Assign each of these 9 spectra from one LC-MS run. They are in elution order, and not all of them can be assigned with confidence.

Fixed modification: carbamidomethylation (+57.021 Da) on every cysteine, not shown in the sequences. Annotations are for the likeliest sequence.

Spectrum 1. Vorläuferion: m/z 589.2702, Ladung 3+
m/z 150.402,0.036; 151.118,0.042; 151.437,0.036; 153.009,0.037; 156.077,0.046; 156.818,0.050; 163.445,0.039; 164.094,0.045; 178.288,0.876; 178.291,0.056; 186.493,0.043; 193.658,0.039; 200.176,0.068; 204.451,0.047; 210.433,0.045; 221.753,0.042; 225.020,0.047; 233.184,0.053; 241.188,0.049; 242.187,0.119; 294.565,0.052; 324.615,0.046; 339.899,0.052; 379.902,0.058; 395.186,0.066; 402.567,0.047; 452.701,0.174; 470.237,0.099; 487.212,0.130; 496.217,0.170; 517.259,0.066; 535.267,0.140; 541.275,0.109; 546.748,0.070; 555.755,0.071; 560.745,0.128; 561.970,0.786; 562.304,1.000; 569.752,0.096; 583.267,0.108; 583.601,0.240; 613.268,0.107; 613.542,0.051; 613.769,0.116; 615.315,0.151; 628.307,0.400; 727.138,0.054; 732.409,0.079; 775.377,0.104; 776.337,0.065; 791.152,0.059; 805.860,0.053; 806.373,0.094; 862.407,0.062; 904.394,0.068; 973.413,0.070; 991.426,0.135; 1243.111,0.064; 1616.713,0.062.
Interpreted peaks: 156.077 y1+, 395.186 b7++, 452.701 b8++, 470.237 y4+, 487.212 b9-H2O++, 496.217 b9++, 541.275 y5+, 560.745 b10-H2O++, 569.752 b10++, 583.267 prec-H2O+++, 613.268 b11++, 613.769 b11++ isotope, 628.307 y6+, 775.377 y7+, 805.860 b15++, 862.407 y8+, 904.394 b8+, 973.413 b9-H2O+, 991.426 b9+
ID: LHHANDTDSFSATNVH
Estimated confidence: highly likely
Precursor mass error: +4.1 ppm; Backbone bonds with an ion: 7 of 15

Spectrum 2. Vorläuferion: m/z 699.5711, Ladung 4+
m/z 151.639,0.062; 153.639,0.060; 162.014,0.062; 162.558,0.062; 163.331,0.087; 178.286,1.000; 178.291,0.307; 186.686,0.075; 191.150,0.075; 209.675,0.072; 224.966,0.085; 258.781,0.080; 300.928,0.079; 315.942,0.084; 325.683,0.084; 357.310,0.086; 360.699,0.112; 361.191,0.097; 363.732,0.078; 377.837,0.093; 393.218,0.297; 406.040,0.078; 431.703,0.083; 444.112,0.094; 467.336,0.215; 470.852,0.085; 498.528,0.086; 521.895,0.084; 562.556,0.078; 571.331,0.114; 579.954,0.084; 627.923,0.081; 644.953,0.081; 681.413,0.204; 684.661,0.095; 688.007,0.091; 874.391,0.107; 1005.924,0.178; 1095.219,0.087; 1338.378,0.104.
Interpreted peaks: 360.699 b6++, 393.218 y6++, 874.391 b22+++, 1005.924 b17++
ID: RLNHQAISATHCCECGDPIDERR
Estimated confidence: about even

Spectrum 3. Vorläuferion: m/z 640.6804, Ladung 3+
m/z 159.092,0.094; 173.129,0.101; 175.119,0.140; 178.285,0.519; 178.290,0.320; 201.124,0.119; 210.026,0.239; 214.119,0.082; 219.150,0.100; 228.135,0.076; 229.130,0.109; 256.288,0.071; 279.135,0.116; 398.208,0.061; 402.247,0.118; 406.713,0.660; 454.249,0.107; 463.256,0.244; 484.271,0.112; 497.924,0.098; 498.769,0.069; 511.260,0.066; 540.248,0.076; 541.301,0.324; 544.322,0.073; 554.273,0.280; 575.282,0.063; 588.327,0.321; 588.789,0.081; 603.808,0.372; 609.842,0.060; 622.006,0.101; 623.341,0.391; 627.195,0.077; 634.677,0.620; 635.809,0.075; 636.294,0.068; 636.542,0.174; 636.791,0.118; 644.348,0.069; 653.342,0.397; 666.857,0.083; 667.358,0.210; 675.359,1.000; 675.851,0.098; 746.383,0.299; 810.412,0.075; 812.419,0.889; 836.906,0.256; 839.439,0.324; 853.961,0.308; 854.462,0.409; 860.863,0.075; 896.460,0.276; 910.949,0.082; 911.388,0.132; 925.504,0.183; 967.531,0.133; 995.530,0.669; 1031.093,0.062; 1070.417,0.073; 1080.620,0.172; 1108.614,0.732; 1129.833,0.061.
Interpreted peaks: 159.092 imm W, 173.129 SL-CO internal, 175.119 y1+, 201.124 SL internal, 214.119 b3+, 228.135 LN internal, 402.247 y3+, 406.713 y6++, 454.249 y7-H2O++, 463.256 y7++, 541.301 y9++, 588.327 y4+, 623.341 b13++, 634.677 prec-H2O+++, 666.857 b14++, 675.359 y5+, 675.851 y12++, 812.419 y6+, 839.439 b9+, 853.961 y15++, 854.462 y15++ isotope, 896.460 b10+, 925.504 y7+, 967.531 a11+, 995.530 b11+, 1080.620 a12+, 1108.614 b12+
ID: GGVSLRPGDGVIHSWLNR
Estimated confidence: almost certain
Precursor mass error: +3.5 ppm; Backbone bonds with an ion: 10 of 17

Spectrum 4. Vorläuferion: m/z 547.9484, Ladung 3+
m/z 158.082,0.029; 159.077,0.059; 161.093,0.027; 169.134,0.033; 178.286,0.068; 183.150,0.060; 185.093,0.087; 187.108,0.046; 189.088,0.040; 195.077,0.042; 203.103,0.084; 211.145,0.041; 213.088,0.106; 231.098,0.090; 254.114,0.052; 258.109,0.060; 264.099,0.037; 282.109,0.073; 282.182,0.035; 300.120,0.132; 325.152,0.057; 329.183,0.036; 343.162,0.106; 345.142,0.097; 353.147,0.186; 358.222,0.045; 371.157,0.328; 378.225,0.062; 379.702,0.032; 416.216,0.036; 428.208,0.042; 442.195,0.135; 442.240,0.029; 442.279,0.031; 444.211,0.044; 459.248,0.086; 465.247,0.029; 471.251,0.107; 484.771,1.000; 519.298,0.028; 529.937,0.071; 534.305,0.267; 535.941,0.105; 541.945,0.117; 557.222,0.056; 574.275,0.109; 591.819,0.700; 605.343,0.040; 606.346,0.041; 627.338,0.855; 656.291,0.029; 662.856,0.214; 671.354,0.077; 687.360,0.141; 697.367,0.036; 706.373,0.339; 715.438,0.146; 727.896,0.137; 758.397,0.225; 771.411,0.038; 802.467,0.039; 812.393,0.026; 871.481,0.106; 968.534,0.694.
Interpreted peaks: 159.077 SA internal, 161.093 TS-CO internal, 183.150 PL-CO internal, 189.088 TS internal, 203.103 a2+, 211.145 PL internal, 213.088 b2-H2O+, 231.098 b2+, 258.109 AAD internal, 282.182 PLA internal, 300.120 b3-H2O+, 345.142 SAAD internal, 371.157 b4-H2O+, 379.702 y6++, 442.195 b5-H2O+, 442.240 y12+++, 459.248 y3+, 471.251 y13+++, 484.771 y8++, 534.305 y9++, 541.945 prec-H2O+++, 557.222 b6-H2O+, 574.275 y4+, 591.819 y10++, 627.338 y11++, 656.291 b7-H2O+, 662.856 y12++, 687.360 y5+, 697.367 y13-H2O++, 706.373 y13++, 758.397 y6+, 871.481 y7+, 968.534 y8+
ID: ETSAADVPLAIDHFR
Estimated confidence: almost certain
Precursor mass error: +4.6 ppm; Backbone bonds with an ion: 11 of 14

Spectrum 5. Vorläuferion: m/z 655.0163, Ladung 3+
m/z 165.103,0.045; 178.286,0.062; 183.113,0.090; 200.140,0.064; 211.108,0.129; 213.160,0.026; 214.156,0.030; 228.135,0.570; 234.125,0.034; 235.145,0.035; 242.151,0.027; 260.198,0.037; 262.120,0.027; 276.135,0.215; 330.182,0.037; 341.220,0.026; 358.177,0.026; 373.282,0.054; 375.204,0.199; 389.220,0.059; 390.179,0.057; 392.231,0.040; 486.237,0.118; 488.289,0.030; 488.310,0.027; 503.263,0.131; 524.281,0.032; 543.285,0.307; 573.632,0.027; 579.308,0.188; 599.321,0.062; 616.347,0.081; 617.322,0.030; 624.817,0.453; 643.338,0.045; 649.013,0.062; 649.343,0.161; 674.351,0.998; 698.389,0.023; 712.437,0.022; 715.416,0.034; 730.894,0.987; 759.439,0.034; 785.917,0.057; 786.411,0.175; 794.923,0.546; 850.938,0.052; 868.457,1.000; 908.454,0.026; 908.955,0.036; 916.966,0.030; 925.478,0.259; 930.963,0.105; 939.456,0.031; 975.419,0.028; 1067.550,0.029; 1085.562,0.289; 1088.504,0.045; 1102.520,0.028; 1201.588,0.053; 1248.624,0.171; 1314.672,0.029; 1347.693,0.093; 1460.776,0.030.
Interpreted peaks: 200.140 a2+, 211.108 b2-NH3+, 213.160 IV internal, 214.156 QI-CO internal, 228.135 b2+, 234.125 NF-CO internal, 242.151 QI internal, 260.198 y2+, 262.120 NF internal, 276.135 FQ internal, 341.220 QIV internal, 358.177 b3-NH3+, 373.282 y3+, 375.204 b3+, 389.220 FQI internal, 390.179 NFQ internal, 486.237 b4-NH3+, 488.289 FQIV internal, 488.310 y4+, 503.263 b4+, 543.285 y9++, 579.308 y14+++, 599.321 b5-NH3+, 616.347 b5+, 617.322 y15+++, 624.817 y10++, 649.013 prec-H2O+++, 649.343 prec-NH3+++, 674.351 y11++, 698.389 b6-NH3+, 715.416 b6+, 730.894 y12++, 759.439 y6+, 785.917 y13-H2O++, 786.411 y13-NH3++, 794.923 y13++, 868.457 y14++, 916.966 y15-NH3++, 925.478 y15++, 1067.550 y9-H2O+, 1085.562 y9+, 1248.624 y10+, 1347.693 y11+, 1460.776 y12+
ID: LNFQIVYPNDRDDLLK
Estimated confidence: almost certain
Precursor mass error: +3.1 ppm; Backbone bonds with an ion: 11 of 15

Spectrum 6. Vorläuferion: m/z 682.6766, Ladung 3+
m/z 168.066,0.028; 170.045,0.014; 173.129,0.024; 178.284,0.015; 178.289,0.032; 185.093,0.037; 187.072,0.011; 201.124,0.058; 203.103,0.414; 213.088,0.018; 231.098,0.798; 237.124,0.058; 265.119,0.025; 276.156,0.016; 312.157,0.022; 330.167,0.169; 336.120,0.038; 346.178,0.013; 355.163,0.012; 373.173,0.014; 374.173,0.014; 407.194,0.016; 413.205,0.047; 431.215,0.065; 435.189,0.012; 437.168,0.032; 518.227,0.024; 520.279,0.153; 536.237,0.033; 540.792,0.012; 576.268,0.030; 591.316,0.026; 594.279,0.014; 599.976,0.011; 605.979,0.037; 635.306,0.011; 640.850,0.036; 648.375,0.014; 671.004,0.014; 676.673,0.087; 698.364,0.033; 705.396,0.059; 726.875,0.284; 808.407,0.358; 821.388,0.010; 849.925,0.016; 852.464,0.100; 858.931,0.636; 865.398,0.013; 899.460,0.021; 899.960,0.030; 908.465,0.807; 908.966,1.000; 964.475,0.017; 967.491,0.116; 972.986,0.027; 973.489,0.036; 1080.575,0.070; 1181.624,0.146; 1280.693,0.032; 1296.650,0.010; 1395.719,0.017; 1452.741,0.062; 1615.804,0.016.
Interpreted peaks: 173.129 VT-CO internal, 201.124 VT internal, 203.103 a2+, 213.088 b2-H2O+, 231.098 b2+, 237.124 TY-CO internal, 265.119 TY internal, 276.156 y2+, 312.157 b3-H2O+, 330.167 b3+, 336.120 YGD internal, 373.173 GDVT internal, 374.173 PFE internal, 413.205 b4-H2O+, 431.215 b4+, 435.189 YGDV internal, 437.168 TYGD internal, 520.279 y4+, 540.792 y9++, 576.268 b5-H2O+, 591.316 y10++, 594.279 b5+, 605.979 y16+++, 640.850 y11++, 648.375 y5+, 676.673 prec-H2O+++, 698.364 y12++, 705.396 y6+, 726.875 y13++, 808.407 y14++, 849.925 y15-H2O++, 852.464 y7+, 858.931 y15++, 865.398 b8+, 899.460 y16-H2O++, 899.960 y16-NH3++, 908.465 y16++, 908.966 y16++ isotope, 964.475 y17-NH3++, 967.491 y8+, 972.986 y17++, 973.489 y17++ isotope, 1080.575 y9+, 1181.624 y10+, 1280.693 y11+, 1395.719 y12+, 1452.741 y13+, 1615.804 y14+
ID: TEVTYGDVTLDFGKPFEK
Estimated confidence: almost certain
Precursor mass error: +4.2 ppm; Backbone bonds with an ion: 15 of 17

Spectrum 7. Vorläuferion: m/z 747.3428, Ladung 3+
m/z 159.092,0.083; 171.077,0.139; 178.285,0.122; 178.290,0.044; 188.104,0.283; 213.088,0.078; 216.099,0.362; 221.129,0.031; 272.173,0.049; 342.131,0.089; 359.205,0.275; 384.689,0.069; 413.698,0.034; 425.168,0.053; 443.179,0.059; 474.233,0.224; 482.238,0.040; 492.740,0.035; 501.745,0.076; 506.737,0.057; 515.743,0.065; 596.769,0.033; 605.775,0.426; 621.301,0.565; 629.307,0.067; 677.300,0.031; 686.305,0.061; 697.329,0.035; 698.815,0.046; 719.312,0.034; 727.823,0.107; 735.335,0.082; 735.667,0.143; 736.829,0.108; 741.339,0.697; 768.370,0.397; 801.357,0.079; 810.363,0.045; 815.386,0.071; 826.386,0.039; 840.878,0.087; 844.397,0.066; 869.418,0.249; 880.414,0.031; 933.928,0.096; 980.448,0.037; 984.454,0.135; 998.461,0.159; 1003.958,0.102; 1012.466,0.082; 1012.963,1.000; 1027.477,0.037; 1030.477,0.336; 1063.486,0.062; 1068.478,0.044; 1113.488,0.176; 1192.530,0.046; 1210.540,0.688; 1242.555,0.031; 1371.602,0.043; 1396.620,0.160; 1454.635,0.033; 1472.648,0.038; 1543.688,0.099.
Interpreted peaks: 159.092 imm W, 188.104 a2+, 213.088 PD internal, 216.099 b2+, 272.173 y2+, 342.131 PDE internal, 359.205 y3+, 384.689 y6++, 413.698 b8-H2O++, 443.179 PDET internal, 474.233 y4+, 506.737 b9-H2O++, 515.743 b9++, 596.769 y10-H2O++, 605.775 y10++, 621.301 y5+, 677.300 b12-H2O++, 686.305 b12++, 697.329 b7+, 698.815 y11++, 727.823 b13-H2O++, 736.829 b13++, 741.339 prec-H2O+++, 768.370 y6+, 801.357 b14-H2O++, 810.363 b14++, 826.386 b8-H2O+, 840.878 y13++, 844.397 b8+, 869.418 y7+, 933.928 y15++, 980.448 y8-H2O+, 984.454 y16++, 998.461 y8+, 1003.958 y17-H2O++, 1012.466 b9-H2O+, 1012.963 y17++, 1030.477 b9+, 1063.486 y18++, 1113.488 y9+, 1192.530 y10-H2O+, 1210.540 y10+, 1242.555 b11+, 1371.602 b12+, 1396.620 y11+, 1454.635 b13-H2O+, 1472.648 b13+, 1543.688 y12+
ID: NTGTSVHFWPDETFFDSPR
Estimated confidence: almost certain
Precursor mass error: +4.2 ppm; Backbone bonds with an ion: 16 of 18

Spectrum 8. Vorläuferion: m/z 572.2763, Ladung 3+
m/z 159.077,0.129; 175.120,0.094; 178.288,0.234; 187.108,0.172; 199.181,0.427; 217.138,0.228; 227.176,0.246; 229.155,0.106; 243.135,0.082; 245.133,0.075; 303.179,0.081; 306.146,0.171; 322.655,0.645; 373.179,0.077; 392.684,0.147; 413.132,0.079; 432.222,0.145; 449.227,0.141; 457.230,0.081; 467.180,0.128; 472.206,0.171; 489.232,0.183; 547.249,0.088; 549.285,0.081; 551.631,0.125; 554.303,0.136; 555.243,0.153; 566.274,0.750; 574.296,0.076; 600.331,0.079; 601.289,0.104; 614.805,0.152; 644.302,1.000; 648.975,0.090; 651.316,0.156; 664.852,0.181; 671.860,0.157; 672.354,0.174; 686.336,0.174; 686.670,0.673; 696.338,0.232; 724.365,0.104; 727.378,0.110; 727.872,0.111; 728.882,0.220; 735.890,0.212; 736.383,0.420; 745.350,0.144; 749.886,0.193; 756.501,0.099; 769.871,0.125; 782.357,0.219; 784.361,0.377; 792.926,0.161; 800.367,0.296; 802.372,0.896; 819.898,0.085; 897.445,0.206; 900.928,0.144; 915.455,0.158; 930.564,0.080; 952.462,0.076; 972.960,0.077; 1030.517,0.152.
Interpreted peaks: 159.077 b2+, 175.120 y1+, 199.181 LI-CO internal, 227.176 LI internal, 303.179 y2+, 306.146 b3+, 322.655 y5++, 373.179 y6++, 392.684 y7-H2O++, 432.222 y3+, 449.227 y8-H2O++, 547.249 y4+, 549.285 y10-H2O++, 566.274 prec-H2O+++, 614.805 y11-H2O++, 644.302 y5+, 696.338 y12-H2O++, 745.350 y6+, 769.871 y13-H2O++, 782.357 b7-H2O+, 784.361 y7-H2O+, 800.367 b7+, 802.372 y7+, 897.445 y8-H2O+, 915.455 y8+, 952.462 b9-H2O+
ID: TGFYMSLIGTPDEQR
Estimated confidence: almost certain
Precursor mass error: +2.2 ppm; Backbone bonds with an ion: 10 of 14

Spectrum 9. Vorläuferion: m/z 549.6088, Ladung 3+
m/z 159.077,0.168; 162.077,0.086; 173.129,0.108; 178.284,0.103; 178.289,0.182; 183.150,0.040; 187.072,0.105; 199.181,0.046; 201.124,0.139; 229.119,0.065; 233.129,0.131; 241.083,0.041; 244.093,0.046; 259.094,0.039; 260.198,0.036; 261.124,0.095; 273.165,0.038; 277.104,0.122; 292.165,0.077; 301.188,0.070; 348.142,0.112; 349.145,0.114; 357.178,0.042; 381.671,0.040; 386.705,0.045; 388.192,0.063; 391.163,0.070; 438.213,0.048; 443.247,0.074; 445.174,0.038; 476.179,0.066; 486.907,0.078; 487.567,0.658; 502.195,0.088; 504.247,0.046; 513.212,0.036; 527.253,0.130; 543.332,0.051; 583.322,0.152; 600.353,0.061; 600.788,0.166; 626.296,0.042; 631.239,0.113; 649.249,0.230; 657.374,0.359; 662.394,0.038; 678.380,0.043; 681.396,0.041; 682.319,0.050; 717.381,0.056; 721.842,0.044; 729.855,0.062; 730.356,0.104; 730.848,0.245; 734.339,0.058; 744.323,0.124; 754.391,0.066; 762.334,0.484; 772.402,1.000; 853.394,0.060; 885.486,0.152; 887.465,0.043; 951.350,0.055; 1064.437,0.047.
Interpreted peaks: 159.077 GE-CO internal, 187.072 GE internal, 201.124 ID-CO internal, 229.119 ID internal, 241.083 b2-H2O+, 244.093 GGE internal, 259.094 b2+, 260.198 y2+, 292.165 y5-NH3++, 357.178 GGEL internal, 386.705 y7++, 391.163 EFGG internal, 443.247 y8++, 445.174 b4-H2O+, 502.195 b5-H2O+, 543.332 y4+, 583.322 y5-NH3+, 600.353 y5+, 631.239 b6-H2O+, 649.249 b6+, 657.374 y6+, 734.339 a7+, 744.323 b7-H2O+, 754.391 y7-H2O+, 762.334 b7+, 772.402 y7+, 885.486 y8+
ID: EEFGGELIDGGPWLK
Estimated confidence: almost certain
Precursor mass error: +3.5 ppm; Backbone bonds with an ion: 8 of 14

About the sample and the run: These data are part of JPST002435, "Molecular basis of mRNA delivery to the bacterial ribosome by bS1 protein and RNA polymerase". The sample was taken from Escherichia coli. Whole-cell cross-linking of E. coli, RpoB pull-down, digestion, peptide size-exclusion chromatography fractionation; LC-MS/MS on Orbitrap Fusion Lumos. Experimental condition: fraction: peptide SEC fraction 10. Proteolysis was carried out with trypsin. Instrument: Orbitrap Fusion Lumos, HCD.